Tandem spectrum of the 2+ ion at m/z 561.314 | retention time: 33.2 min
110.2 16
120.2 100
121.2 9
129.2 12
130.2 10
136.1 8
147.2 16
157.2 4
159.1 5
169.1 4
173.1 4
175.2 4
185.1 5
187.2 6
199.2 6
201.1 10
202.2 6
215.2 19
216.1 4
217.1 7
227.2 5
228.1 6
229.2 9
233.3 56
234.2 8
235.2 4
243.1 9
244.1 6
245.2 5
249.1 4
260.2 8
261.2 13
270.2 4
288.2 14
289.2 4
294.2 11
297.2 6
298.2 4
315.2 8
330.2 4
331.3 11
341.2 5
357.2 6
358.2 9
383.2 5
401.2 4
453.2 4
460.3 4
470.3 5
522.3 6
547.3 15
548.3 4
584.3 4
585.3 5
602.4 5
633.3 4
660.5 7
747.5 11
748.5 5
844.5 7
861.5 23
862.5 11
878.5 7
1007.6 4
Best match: FLNSISEALK (prob. 99%)
Modified residues: none
Molecular formula: C51H84N12O16
Theoretical neutral mass: 1120.6128 Da
Matched intensity: 36%
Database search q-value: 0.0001
Species: Apis mellifera
Precursor neutral mass: 1120.613 Da
Order taken from the database: F1-L2
Ion assignments: 129.2: y(1)-H2O; 147.2: y(1); 233.3: a(2); 243.1: b(2)-H2O or y(2)-NH3; 260.2: y(2); 261.2: b(2); 331.3: y(3); 357.2: b(3)-H2O; 358.2: b(3)-NH3; 460.3: y(4); 547.3: y(5); 548.3: y(5) isotope; 660.5: y(6); 747.5: y(7); 748.5: y(7) isotope; 861.5: y(8); 862.5: b(8)

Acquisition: Taxonomy: Apis mellifera. The sample: material: hemocytes; extract: cell-surface tryptic shaving peptides. Digestion protease: trypsin. MS2 spectra: HCD, acquired on Orbitrap Exploris 240. Fragment masses are of low resolution, good to about 0.5 m/z.